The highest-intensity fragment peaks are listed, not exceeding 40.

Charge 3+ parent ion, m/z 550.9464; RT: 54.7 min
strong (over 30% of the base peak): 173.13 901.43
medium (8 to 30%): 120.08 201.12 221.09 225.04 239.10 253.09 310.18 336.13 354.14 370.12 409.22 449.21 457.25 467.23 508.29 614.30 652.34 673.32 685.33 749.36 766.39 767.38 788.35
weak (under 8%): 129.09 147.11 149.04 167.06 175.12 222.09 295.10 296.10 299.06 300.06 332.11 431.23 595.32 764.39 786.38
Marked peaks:
175.12 → y1 +R
409.22 → y3 +SF
508.29 → y4 +V
595.32 → y5 +S
652.34 → y6 +G
766.39 → y7 +N
253.09 → b2 +DH
354.14 → b3 +T
467.23 → b4 +I
614.30 → b5 +F
685.33 → b6 +A
786.38 → b7 +T
749.36 → y7-NH3
336.13 → b3-H2O
449.21 → b4-H2O
120.08 → immonium F
Possible sequences:
- DHTIFATVNGSVSFR: 0.99
Modifications: none
Chemical formula: C73H111N21O23
Calculated monoisotopic mass: 1649.8162 Da
Mass error: +0.7 ppm
Bond coverage: 12 of 14
Source protein: Large ribosomal subunit protein bL27 (rpmA, Q8VW58)
Protein positions: 56-70
Taxon: Brucella abortus

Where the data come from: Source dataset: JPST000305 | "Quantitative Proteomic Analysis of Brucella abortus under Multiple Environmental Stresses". Sample origin: Brucella abortus. The protein sample was treated with trypsin for digestion. MS/MS acquired on Q Exactive.